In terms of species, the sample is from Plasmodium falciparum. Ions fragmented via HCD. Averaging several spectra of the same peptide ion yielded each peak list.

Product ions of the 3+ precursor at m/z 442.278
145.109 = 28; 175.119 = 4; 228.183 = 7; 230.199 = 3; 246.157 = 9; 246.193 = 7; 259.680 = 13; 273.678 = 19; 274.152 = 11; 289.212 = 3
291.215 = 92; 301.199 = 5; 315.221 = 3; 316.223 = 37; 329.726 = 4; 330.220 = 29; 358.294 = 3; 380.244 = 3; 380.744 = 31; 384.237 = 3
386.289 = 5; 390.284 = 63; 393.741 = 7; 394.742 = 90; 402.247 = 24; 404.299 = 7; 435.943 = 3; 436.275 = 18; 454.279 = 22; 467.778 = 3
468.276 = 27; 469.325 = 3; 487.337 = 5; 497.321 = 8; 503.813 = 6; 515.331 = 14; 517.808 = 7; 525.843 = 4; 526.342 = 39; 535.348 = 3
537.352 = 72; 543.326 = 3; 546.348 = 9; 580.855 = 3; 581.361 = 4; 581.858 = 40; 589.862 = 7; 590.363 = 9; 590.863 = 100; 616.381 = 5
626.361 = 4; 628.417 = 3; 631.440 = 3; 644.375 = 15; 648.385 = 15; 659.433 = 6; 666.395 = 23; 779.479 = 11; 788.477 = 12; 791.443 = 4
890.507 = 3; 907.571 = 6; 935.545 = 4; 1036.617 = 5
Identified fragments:
- y1 +K[iTRAQ4plex], 291.22
- y2 +V, 390.28
- y3 +F, 537.35
- y4 +E, 666.40
- y5 +L, 779.48
- y6++ +K[iTRAQ4plex], 526.34
- b1 +[iTRAQ4plex]-E, 274.15
- b2 +K[iTRAQ4plex], 546.35
- b2++, 273.68
- b3 +L, 659.43
- b3++, 330.22
- b4 +E, 788.48
- b4++, 394.74
- b5 +F, 935.55
- b5++, 468.28
- b6++ +V, 517.81
- y4-H2O, 648.39
- a1, 246.16
- a3, 631.44
- parent-H2O+++, 436.28
- int K[iTRAQ4plex]L-CO, 358.29
- int K[iTRAQ4plex]L, 386.29
- int K[iTRAQ4plex]LE-H2O, 497.32
- int K[iTRAQ4plex]LE, 515.33
- whole tag, 145.11
Interpretation: [iTRAQ4plex]-EK[iTRAQ4plex]LEFVK[iTRAQ4plex]
Match confidence: 0.99
Other possibilities: none close
Modifications: an iTRAQ 4-plex tag on the N-terminus, an iTRAQ 4-plex tag on K2 and an iTRAQ 4-plex tag on K7
Calculated monoisotopic mass: 1323.8128 Da
Share of listed intensity explained: 60%
Residues whose order the peaks leave open: none